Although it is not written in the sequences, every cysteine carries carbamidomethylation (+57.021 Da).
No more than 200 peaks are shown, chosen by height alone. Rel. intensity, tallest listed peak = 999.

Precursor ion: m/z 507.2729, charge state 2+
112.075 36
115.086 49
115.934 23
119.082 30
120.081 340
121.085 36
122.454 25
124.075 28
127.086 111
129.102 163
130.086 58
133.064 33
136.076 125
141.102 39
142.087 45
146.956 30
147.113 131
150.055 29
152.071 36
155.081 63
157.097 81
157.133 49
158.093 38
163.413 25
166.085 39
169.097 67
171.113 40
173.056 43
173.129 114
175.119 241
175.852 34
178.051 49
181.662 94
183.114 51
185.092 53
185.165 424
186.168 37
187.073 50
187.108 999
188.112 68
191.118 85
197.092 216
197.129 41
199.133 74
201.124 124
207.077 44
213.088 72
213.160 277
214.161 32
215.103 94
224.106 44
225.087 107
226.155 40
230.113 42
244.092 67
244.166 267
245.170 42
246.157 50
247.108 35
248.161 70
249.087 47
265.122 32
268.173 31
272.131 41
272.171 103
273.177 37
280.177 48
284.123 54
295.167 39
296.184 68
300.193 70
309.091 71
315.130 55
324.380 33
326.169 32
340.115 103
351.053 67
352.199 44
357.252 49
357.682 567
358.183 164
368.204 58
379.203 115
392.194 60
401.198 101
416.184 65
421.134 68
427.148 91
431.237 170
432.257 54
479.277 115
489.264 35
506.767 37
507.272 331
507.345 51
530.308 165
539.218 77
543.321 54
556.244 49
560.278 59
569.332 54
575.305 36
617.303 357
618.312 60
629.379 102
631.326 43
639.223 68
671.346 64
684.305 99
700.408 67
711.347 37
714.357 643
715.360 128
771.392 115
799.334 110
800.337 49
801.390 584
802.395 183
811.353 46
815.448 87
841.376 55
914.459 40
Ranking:
1. VLSPGEQQR, 0.99
Mods: none
Elemental formula: C42H72N14O15
Theoretical neutral mass: 1012.5302 Da
Matched intensity: 38%
Source protein: Hydrophilic compounds import ATP-binding/permease protein BacA (bacA, P9WQI9)
Location: 550-558
Precursor neutral mass: 1012.531 Da
Order not fixed by the main ion series: V1-L2
Annotated peaks: y_6 714.357, y_7 801.390, y_6++ 357.682, a_2 185.165, y_5 617.303, precursor++ 507.272, b_2 213.160, y_1 175.119, y_7 13C 802.395, y_3 431.237, y_6++ 13C 358.183, y_6 13C 715.360, y_7++ 401.198, b_3 300.193, y_7-H2O++ 392.194, y_5 13C 618.312, y_4 560.278, internal GEQ 315.130, internal PGE 284.123, y_4-NH3++ 272.131, y_1-NH3 158.093, a_2 13C 186.168

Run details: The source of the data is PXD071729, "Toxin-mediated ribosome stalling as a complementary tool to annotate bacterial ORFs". The analysed material came from Mycobacterium tuberculosis H37Rv. Digested with trypsin. The spectra were recorded on Orbitrap Eclipse.